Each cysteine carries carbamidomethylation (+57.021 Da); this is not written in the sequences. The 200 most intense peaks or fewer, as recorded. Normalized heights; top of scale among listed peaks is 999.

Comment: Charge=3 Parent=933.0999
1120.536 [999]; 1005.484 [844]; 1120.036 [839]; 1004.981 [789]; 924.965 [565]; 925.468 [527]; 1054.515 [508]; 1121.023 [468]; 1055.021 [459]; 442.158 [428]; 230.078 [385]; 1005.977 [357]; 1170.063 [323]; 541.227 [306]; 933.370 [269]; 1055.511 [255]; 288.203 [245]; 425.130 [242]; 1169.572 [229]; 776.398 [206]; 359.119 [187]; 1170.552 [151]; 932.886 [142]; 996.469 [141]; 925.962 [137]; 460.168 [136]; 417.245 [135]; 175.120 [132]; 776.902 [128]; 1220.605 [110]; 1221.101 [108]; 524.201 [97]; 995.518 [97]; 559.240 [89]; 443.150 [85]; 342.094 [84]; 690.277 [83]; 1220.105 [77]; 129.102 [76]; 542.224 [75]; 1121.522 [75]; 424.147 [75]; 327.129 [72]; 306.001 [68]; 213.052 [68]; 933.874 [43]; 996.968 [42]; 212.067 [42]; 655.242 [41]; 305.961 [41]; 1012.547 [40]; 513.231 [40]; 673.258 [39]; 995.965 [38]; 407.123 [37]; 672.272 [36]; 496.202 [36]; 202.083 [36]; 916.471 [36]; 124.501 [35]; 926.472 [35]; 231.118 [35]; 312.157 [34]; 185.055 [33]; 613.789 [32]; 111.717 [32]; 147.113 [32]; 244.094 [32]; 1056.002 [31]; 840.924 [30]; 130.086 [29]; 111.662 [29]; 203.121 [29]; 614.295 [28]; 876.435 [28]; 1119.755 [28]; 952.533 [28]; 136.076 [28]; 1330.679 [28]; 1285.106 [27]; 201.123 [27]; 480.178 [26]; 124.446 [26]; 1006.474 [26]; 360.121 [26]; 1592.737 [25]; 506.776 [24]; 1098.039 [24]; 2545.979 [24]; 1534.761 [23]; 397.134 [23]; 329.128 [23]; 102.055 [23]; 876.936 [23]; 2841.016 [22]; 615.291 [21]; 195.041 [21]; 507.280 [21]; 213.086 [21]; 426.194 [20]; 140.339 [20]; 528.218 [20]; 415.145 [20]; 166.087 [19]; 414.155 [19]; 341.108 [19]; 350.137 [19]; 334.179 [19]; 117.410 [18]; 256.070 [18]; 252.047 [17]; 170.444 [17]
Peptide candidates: {"DNETVMVCPAEGFYATPGLGRDEIR": "99%"}
Modifications: only the fixed ones
Matched intensity: 74%
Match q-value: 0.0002
Observed mass: 2796.278 Da
Labelled peaks: 1120.536 [y20^2+i], 1005.484 [y18^2+i], 1120.036 [y20^2], 1004.981 [y18^2], 924.965 [y17^2], 925.468 [y17^2+i], 1054.515 [y19^2], 1055.021 [y19^2+i], 442.158 [b4-18], 230.078 [b2], 1005.977 [y18^2+2i], 541.227 [b5-18], 288.203 [y2], 1169.572 [y21^2], 776.398 [y14^2], 359.119 [b3], 996.469 [y18-17^2], 925.962 [y17^2+2i], 460.168 [b4], 417.245 [y3], 175.120 [y1], 776.902 [y14^2+i], 1220.605 [y22^2+i], 1221.101 [y22^2+2i], 995.518 [y9-17], 559.240 [b5], 342.094 [b3-17], 690.277 [b6], 1220.105 [y22^2], 213.052 [b2-17], 996.968 [y18-17^2+i], 212.067 [b2-18], 1012.547 [y9], 673.258 [b6-17], 672.272 [b6-18], 202.083 [a2], 926.472 [y17^2+3i], 231.118 [internal VM], 244.094 [internal NE], 840.924 [y15^2], 203.121 [internal VM-28], 876.435 [y16^2], 136.076 [immonium Y], 1330.679 [y12-17], 201.123 [internal TV], 1006.474 [y18^2+3i], 360.121 [b3+i], 506.776 [y9^2], 1534.761 [y14-17], 329.128 [internal CPA], 102.055 [immonium E], 876.936 [y16^2+i], 507.280 [y9^2+i], 341.108 [b3-18]

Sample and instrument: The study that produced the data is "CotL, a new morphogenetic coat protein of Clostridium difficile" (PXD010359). The origin of the sample is Clostridioides difficile 630. Recorded for this sample: strain: 630; material: spores; extract: total spore proteins, urea 8 M. Peptides were produced with trypsin as the protease. Measured on Q Exactive HF (HCD).